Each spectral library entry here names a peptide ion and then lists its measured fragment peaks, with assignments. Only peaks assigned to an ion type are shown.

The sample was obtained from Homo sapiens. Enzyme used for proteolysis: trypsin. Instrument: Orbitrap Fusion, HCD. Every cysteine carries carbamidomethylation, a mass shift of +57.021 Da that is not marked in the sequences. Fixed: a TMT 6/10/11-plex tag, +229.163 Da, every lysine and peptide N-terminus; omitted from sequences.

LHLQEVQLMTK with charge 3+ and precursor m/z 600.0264
{214.155, 6} int LQ-CO;{228.134, 6} int VQ;{230.170, 61} intact tag;{240.098, 5} int QE-H2O;{240.660, 14} b2²⁺;{242.150, 6} int LQ;
{258.109, 10} int QE;{297.202, 9} b3²⁺;{315.258, 9} a1;{343.254, 31} b1;{361.232, 61} b4²⁺;{376.275, 44} y1;
{416.750, 4} b5-H2O²⁺;{417.240, 7} b5-NH3²⁺;{425.752, 100} b5²⁺;{452.315, 9} a2;{475.286, 17} b6²⁺;{477.324, 61} y2;
{480.313, 76} b2;{530.805, 5} b7-NH3²⁺;{539.321, 7} b7²⁺;{565.406, 6} a3;{593.399, 43} b3;{608.363, 56} y3;
{721.449, 53} b4;{822.497, 8} a5;{849.501, 17} y5;{850.499, 28} b5;{949.574, 13} b6
Chance of being right: 99%

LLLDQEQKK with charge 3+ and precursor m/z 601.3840
{230.170, 100} intact tag;{315.258, 13} a1;{343.254, 26} b1;{376.275, 46} y1;{431.299, 5} y3²⁺;{456.337, 14} b2;
{551.341, 5} y5-NH3²⁺;{559.846, 19} y5²⁺;{569.425, 7} b3;{617.371, 7} y6²⁺;{673.910, 9} y7²⁺;{684.448, 22} b4;
{730.452, 8} y8²⁺
Chance of being right: 99%

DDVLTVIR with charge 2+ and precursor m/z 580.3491
{158.092, 12} y1-NH3;{175.119, 100} y1;{185.164, 4} int VL-CO;{197.128, 3} int LT-H2O;{201.123, 3} int TV;{213.160, 3} int VL;
{215.140, 3} int LT;{230.170, 39} intact tag;{271.175, 24} y2-NH3;{288.203, 8} y2;{345.197, 12} b1;{370.241, 4} y3-NH3;
{387.271, 4} y3;{460.223, 45} b2;{488.317, 7} y4;{531.300, 4} a3;{559.290, 37} b3;{571.340, 4} parent-H2O²⁺;
{601.403, 6} y5;{644.382, 5} a4;{672.376, 37} b4;{700.470, 38} y6;{745.431, 6} a5;{755.410, 41} b5-H2O;
{773.422, 49} b5;{815.500, 24} y7;{844.497, 4} a6;{854.482, 13} b6-H2O;{872.492, 20} b6;{985.570, 7} b7
Chance of being right: 99%